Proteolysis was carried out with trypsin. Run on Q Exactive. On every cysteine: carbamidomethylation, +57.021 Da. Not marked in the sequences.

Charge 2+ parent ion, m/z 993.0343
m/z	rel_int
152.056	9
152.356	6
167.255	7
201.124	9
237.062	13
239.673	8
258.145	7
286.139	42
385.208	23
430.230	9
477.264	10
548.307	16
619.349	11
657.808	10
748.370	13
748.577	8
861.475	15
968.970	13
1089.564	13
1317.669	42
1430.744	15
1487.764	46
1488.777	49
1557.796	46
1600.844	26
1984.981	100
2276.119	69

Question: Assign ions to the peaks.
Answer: {"y4": 477.264, "y5 +A": 548.307, "y6 +A": 619.349, "y7 +E": 748.370, "y8 +L": 861.475, "y12": 1317.669, "y13 +L": 1430.744, "y14 +G": 1487.764, "y15 +L": 1600.844, "b3 +ADV": 286.139, "b4 +V": 385.208, "a3": 258.145, "y14 isotope": 1488.777}

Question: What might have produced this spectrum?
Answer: ADVVLGLDNNLLEAATQTK
Confidence: 0.99